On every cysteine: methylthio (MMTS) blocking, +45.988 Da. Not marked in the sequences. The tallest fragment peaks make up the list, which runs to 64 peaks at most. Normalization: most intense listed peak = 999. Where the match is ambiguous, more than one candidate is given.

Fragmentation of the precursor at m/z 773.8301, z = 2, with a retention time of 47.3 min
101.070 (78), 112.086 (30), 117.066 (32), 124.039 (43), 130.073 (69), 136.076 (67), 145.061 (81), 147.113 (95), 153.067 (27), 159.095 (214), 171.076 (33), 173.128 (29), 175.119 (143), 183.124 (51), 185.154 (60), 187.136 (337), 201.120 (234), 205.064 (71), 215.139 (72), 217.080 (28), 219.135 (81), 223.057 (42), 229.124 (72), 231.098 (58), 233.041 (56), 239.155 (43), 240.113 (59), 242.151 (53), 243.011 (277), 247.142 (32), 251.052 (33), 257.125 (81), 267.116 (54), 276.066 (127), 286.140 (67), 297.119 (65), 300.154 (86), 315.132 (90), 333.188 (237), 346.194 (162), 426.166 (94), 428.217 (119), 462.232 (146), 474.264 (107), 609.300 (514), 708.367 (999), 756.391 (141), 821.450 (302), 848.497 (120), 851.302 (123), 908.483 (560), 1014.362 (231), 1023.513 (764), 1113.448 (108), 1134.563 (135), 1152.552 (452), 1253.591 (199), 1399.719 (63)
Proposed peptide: GSCTEN(+0.98)SIVFEGTR
Confidence: firm
PTMs: deamidation on N6 | Calculated mass: 1545.6439 Da | Precursor mass error: +1.1 ppm | Intensity explained: 53% | Cleavages seen: 11 of 13 | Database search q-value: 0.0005 | Neutral mass: 1545.646 Da
Fragment assignments:
ion	m/z
y1	175.119
y3	333.188
y4	462.232
y5	609.300
y6	708.367
y7	821.450
y8	908.483
y9	1023.513
y10	1152.552
y11	1253.591
b2	145.061
a2	117.066
int CT-CO	223.057
int TE	231.098
int CT-H2O	233.041
int CT	251.052
immonium R-NH3	112.086

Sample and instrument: The sample was obtained from Acipenser baerii. Proteolysis was carried out with trypsin. The measurements were made on Orbitrap Exploris 480.